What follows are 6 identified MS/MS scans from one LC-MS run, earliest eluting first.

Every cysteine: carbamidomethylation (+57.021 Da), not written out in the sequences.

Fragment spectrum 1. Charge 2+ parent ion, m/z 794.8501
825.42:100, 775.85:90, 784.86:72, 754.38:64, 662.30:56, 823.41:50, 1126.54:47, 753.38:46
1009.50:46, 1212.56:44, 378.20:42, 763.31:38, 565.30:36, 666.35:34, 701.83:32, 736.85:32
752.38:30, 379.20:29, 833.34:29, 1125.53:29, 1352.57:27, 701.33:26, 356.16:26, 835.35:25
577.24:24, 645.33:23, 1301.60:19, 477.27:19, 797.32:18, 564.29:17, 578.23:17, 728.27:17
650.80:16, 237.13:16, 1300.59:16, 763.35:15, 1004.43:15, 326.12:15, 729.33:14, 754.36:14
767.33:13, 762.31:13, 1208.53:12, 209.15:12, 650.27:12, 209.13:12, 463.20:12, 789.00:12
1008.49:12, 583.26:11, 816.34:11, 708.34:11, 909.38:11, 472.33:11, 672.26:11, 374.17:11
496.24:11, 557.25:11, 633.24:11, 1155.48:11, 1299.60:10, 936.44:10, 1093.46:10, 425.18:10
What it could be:
- HVVCSENTPSDESK: 90%
Intensity explained: 10%
Ion assignments:
825.42:100 <unknown>, 775.85:90 <unknown>, 784.86:72 <unknown>, 754.38:64 <unknown>, 662.30:56 <y6>, 823.41:50 <unknown>, 1126.54:47 <unknown>, 753.38:46 <unknown>
1009.50:46 <unknown>, 1212.56:44 <unknown>, 378.20:42 <unknown>, 763.31:38 <unknown>, 565.30:36 <unknown>, 666.35:34 <unknown>, 701.83:32 <unknown>, 736.85:32 <unknown>
752.38:30 <unknown>, 379.20:29 <unknown>, 833.34:29 <unknown>, 1125.53:29 <unknown>, 1352.57:27 <y12>, 701.33:26 <unknown>, 356.16:26 <unknown>, 835.35:25 <unknown>
577.24:24 <unknown>, 645.33:23 <unknown>, 1301.60:19 <unknown>, 477.27:19 <unknown>, 797.32:18 <unknown>, 564.29:17 <unknown>, 578.23:17 <unknown>, 728.27:17 <unknown>
650.80:16 <unknown>, 237.13:16 <b2>, 1300.59:16 <unknown>, 763.35:15 <y7>, 1004.43:15 <unknown>, 326.12:15 <unknown>, 729.33:14 <unknown>, 754.36:14 <unknown>
767.33:13 <unknown>, 762.31:13 <unknown>, 1208.53:12 <unknown>, 209.15:12 <unknown>, 650.27:12 <unknown>, 209.13:12 <unknown>, 463.20:12 <unknown>, 789.00:12 <unknown>
1008.49:12 <unknown>, 583.26:11 <b5>, 816.34:11 <unknown>, 708.34:11 <unknown>, 909.38:11 <b8-H2O>, 472.33:11 <unknown>, 672.26:11 <unknown>, 374.17:11 <unknown>
496.24:11 <b4>, 557.25:11 <unknown>, 633.24:11 <unknown>, 1155.48:11 <unknown>, 1299.60:10 <unknown>, 936.44:10 <unknown>, 1093.46:10 <y10>, 425.18:10 <unknown>

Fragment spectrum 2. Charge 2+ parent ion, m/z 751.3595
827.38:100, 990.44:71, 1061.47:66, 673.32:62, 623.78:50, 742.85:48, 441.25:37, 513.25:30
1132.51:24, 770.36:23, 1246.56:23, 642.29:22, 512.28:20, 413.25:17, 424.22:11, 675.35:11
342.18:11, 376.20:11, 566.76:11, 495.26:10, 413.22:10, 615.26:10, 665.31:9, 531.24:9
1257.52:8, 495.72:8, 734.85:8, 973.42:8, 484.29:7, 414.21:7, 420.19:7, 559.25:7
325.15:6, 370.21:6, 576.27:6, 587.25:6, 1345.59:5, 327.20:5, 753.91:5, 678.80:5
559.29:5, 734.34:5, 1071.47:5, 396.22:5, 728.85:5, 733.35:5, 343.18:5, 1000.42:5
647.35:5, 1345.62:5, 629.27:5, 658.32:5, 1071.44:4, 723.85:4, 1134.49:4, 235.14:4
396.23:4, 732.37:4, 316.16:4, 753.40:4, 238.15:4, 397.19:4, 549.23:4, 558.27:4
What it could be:
- GVVNAAYGQEHNSR: 99%
Intensity explained: 79%
Ion assignments:
827.38:100 <y7>, 990.44:71 <y8>, 1061.47:66 <y9>, 673.32:62 <y12(2+)>, 623.78:50 <y11(2+)>, 742.85:48 <p-NH3(2+)>, 441.25:37 <b5>, 513.25:30 <y4>
1132.51:24 <y10>, 770.36:23 <y6>, 1246.56:23 <y11>, 642.29:22 <y5>, 512.28:20 <b6>, 413.25:17 <a5>, 424.22:11 <b5-NH3>, 675.35:11 <b7>
342.18:11 <unknown>, 376.20:11 <y3>, 566.76:11 <y10(2+)>, 495.26:10 <b6-NH3>, 413.22:10 <unknown>, 615.26:10 <y11-NH3(2+)>, 665.31:9 <unknown>, 531.24:9 <y9(2+)>
1257.52:8 <unknown>, 495.72:8 <y8(2+)>, 734.85:8 <unknown>, 973.42:8 <y8-NH3>, 484.29:7 <unknown>, 414.21:7 <unknown>, 420.19:7 <internal NAAY>, 559.25:7 <unknown>
325.15:6 <unknown>, 370.21:6 <b4>, 576.27:6 <unknown>, 587.25:6 <unknown>, 1345.59:5 <unknown>, 327.20:5 <unknown>, 753.91:5 <unknown>, 678.80:5 <unknown>
559.29:5 <unknown>, 734.34:5 <unknown>, 1071.47:5 <unknown>, 396.22:5 <unknown>, 728.85:5 <unknown>, 733.35:5 <unknown>, 343.18:5 <unknown>, 1000.42:5 <unknown>
647.35:5 <a7>, 1345.62:5 <y12>, 629.27:5 <unknown>, 658.32:5 <b7-NH3>, 1071.44:4 <unknown>, 723.85:4 <unknown>, 1134.49:4 <unknown>, 235.14:4 <unknown>
396.23:4 <unknown>, 732.37:4 <b8>, 316.16:4 <unknown>, 753.40:4 <unknown>, 238.15:4 <b3-H2O>, 397.19:4 <unknown>, 549.23:4 <unknown>, 558.27:4 <unknown>

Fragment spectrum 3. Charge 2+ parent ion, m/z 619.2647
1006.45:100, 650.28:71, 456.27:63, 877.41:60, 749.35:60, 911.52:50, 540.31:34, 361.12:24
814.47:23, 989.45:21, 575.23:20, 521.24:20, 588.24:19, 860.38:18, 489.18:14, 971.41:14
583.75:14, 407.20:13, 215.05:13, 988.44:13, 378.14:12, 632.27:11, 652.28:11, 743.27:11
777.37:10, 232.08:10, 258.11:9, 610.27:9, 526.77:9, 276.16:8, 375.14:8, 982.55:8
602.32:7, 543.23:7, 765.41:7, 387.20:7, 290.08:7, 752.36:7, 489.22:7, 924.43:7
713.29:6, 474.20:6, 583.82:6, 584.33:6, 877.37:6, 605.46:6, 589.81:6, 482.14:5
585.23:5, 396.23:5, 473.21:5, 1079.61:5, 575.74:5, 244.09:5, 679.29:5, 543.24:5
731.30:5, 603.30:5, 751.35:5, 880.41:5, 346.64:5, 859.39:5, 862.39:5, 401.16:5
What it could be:
- ACEQVENMEK: 99%
Intensity explained: 53%
Ion assignments:
1006.45:100 <y8>, 650.28:71 <y5>, 456.27:63 <unknown>, 877.41:60 <y7>, 749.35:60 <y6>, 911.52:50 <unknown>, 540.31:34 <unknown>, 361.12:24 <b3>
814.47:23 <unknown>, 989.45:21 <unknown>, 575.23:20 <y9-NH3(2+)>, 521.24:20 <y4>, 588.24:19 <b5>, 860.38:18 <y7-NH3>, 489.18:14 <b4>, 971.41:14 <unknown>
583.75:14 <y9(2+)>, 407.20:13 <y3>, 215.05:13 <unknown>, 988.44:13 <y8-H2O>, 378.14:12 <unknown>, 632.27:11 <y5-H2O>, 652.28:11 <unknown>, 743.27:11 <unknown>
777.37:10 <unknown>, 232.08:10 <b2>, 258.11:9 <internal EQ>, 610.27:9 <unknown>, 526.77:9 <unknown>, 276.16:8 <y2>, 375.14:8 <internal ENM>, 982.55:8 <unknown>
602.32:7 <unknown>, 543.23:7 <unknown>, 765.41:7 <unknown>, 387.20:7 <unknown>, 290.08:7 <internal CE>, 752.36:7 <unknown>, 489.22:7 <unknown>, 924.43:7 <unknown>
713.29:6 <unknown>, 474.20:6 <internal VENM>, 583.82:6 <unknown>, 584.33:6 <unknown>, 877.37:6 <unknown>, 605.46:6 <unknown>, 589.81:6 <unknown>, 482.14:5 <unknown>
585.23:5 <unknown>, 396.23:5 <unknown>, 473.21:5 <unknown>, 1079.61:5 <unknown>, 575.74:5 <unknown>, 244.09:5 <unknown>, 679.29:5 <unknown>, 543.24:5 <unknown>
731.30:5 <unknown>, 603.30:5 <unknown>, 751.35:5 <unknown>, 880.41:5 <unknown>, 346.64:5 <unknown>, 859.39:5 <y7-H2O>, 862.39:5 <unknown>, 401.16:5 <unknown>

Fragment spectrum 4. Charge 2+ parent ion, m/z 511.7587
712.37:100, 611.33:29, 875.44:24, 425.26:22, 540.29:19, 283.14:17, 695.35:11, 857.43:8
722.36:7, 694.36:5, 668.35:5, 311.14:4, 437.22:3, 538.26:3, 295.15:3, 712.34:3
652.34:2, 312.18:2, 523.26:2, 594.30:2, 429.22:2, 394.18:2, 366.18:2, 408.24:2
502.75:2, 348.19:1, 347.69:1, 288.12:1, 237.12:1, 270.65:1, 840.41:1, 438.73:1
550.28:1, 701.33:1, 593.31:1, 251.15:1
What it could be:
- FYTADIHR: 99%
Intensity explained: 89%
Ion assignments:
712.37:100 <y6>, 611.33:29 <y5>, 875.44:24 <y7>, 425.26:22 <y3>, 540.29:19 <y4>, 283.14:17 <a2>, 695.35:11 <y6-NH3>, 857.43:8 <y7-H2O>
722.36:7 <unknown>, 694.36:5 <y6-H2O>, 668.35:5 <unknown>, 311.14:4 <b2>, 437.22:3 <unknown>, 538.26:3 <unknown>, 295.15:3 <y2-NH3>, 712.34:3 <unknown>
652.34:2 <unknown>, 312.18:2 <y2>, 523.26:2 <y4-NH3>, 594.30:2 <y5-NH3>, 429.22:2 <y7-H2O(2+)>, 394.18:2 <b3-H2O>, 366.18:2 <internal DIH>, 408.24:2 <y3-NH3>
502.75:2 <p-H2O(2+)>, 348.19:1 <unknown>, 347.69:1 <y6-H2O(2+)>, 288.12:1 <internal TAD>, 237.12:1 <unknown>, 270.65:1 <y4(2+)>, 840.41:1 <unknown>, 438.73:1 <unknown>
550.28:1 <unknown>, 701.33:1 <unknown>, 593.31:1 <y5-H2O>, 251.15:1 <internal IH>

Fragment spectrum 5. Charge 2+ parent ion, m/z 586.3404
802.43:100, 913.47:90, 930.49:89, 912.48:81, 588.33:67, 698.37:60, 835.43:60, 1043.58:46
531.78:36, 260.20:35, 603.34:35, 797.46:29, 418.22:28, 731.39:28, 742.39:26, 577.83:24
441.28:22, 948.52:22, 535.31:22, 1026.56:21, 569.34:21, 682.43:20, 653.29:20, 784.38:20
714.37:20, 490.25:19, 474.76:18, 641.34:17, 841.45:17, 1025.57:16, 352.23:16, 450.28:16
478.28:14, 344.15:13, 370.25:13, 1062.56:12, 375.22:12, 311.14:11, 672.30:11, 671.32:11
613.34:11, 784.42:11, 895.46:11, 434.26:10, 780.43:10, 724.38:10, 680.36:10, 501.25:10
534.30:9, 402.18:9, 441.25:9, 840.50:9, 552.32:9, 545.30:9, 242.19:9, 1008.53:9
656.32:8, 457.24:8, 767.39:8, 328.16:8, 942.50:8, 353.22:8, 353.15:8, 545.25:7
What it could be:
- KLQAQLDDLK: 99%
Intensity explained: 50% | Protein match: Uncharacterized protein (XAT740_LOCUS17889, A0A814NL93) | Protein positions: 74-83
Ion assignments:
802.43:100 <y7>, 913.47:90 <unknown>, 930.49:89 <y8>, 912.48:81 <b8>, 588.33:67 <unknown>, 698.37:60 <unknown>, 835.43:60 <unknown>, 1043.58:46 <y9>
531.78:36 <unknown>, 260.20:35 <y2>, 603.34:35 <y5>, 797.46:29 <b7>, 418.22:28 <unknown>, 731.39:28 <y6>, 742.39:26 <unknown>, 577.83:24 <p-NH3(2+)>
441.28:22 <b4>, 948.52:22 <unknown>, 535.31:22 <unknown>, 1026.56:21 <unknown>, 569.34:21 <b5>, 682.43:20 <b6>, 653.29:20 <unknown>, 784.38:20 <unknown>
714.37:20 <y6-NH3>, 490.25:19 <y4>, 474.76:18 <unknown>, 641.34:17 <unknown>, 841.45:17 <unknown>, 1025.57:16 <b9>, 352.23:16 <b3-H2O>, 450.28:16 <unknown>
478.28:14 <unknown>, 344.15:13 <internal LDD>, 370.25:13 <b3>, 1062.56:12 <unknown>, 375.22:12 <y3>, 311.14:11 <unknown>, 672.30:11 <unknown>, 671.32:11 <unknown>
613.34:11 <unknown>, 784.42:11 <y7-H2O>, 895.46:11 <b8-NH3>, 434.26:10 <unknown>, 780.43:10 <b7-NH3>, 724.38:10 <unknown>, 680.36:10 <unknown>, 501.25:10 <unknown>
534.30:9 <unknown>, 402.18:9 <unknown>, 441.25:9 <internal LQAQ>, 840.50:9 <unknown>, 552.32:9 <b5-NH3>, 545.30:9 <unknown>, 242.19:9 <b2>, 1008.53:9 <b9-NH3>
656.32:8 <unknown>, 457.24:8 <y8-NH3(2+)>, 767.39:8 <unknown>, 328.16:8 <internal QAQ>, 942.50:8 <unknown>, 353.22:8 <b3-NH3>, 353.15:8 <unknown>, 545.25:7 <unknown>

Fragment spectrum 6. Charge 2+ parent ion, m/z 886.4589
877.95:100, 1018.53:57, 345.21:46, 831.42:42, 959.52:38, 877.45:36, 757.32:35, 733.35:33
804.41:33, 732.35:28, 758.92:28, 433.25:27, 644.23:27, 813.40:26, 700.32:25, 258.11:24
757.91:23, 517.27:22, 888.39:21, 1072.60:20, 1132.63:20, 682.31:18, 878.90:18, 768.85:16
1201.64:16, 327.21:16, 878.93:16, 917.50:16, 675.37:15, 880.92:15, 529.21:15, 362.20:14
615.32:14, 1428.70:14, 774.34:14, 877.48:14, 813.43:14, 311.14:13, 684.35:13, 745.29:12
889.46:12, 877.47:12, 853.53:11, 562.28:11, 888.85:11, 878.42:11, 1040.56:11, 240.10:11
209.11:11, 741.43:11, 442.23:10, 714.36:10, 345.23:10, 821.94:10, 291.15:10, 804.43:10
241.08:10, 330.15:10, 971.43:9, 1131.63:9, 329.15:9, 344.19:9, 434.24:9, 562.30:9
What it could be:
- EQAIEELKVTNGDPTK: 99%
Intensity explained: 47%
Ion assignments:
877.95:100 <p-NH3(2+)>, 1018.53:57 <unknown>, 345.21:46 <y3>, 831.42:42 <y8>, 959.52:38 <y9>, 877.45:36 <p-H2O(2+)>, 757.32:35 <unknown>, 733.35:33 <unknown>
804.41:33 <unknown>, 732.35:28 <y7>, 758.92:28 <unknown>, 433.25:27 <unknown>, 644.23:27 <unknown>, 813.40:26 <b7>, 700.32:25 <b6>, 258.11:24 <b2>
757.91:23 <y14(2+)>, 517.27:22 <y5>, 888.39:21 <unknown>, 1072.60:20 <y10>, 1132.63:20 <unknown>, 682.31:18 <b6-H2O>, 878.90:18 <unknown>, 768.85:16 <unknown>
1201.64:16 <y11>, 327.21:16 <y3-H2O>, 878.93:16 <unknown>, 917.50:16 <unknown>, 675.37:15 <unknown>, 880.92:15 <unknown>, 529.21:15 <unknown>, 362.20:14 <unknown>
615.32:14 <unknown>, 1428.70:14 <unknown>, 774.34:14 <unknown>, 877.48:14 <unknown>, 813.43:14 <y15-NH3(2+)>, 311.14:13 <b3-H2O>, 684.35:13 <unknown>, 745.29:12 <unknown>
889.46:12 <unknown>, 877.47:12 <unknown>, 853.53:11 <unknown>, 562.28:11 <unknown>, 888.85:11 <unknown>, 878.42:11 <unknown>, 1040.56:11 <b9>, 240.10:11 <b2-H2O>
209.11:11 <unknown>, 741.43:11 <unknown>, 442.23:10 <b4>, 714.36:10 <b13(2+)>, 345.23:10 <unknown>, 821.94:10 <y15(2+)>, 291.15:10 <unknown>, 804.43:10 <unknown>
241.08:10 <b2-NH3>, 330.15:10 <unknown>, 971.43:9 <unknown>, 1131.63:9 <unknown>, 329.15:9 <b3>, 344.19:9 <unknown>, 434.24:9 <unknown>, 562.30:9 <b10-H2O(2+)>

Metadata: The sample was obtained from Adineta vaga. Sample details: material: whole animal soluble protein extract. Proteolysis was carried out with trypsin. What were the spectra measured on? timsTOF Pro.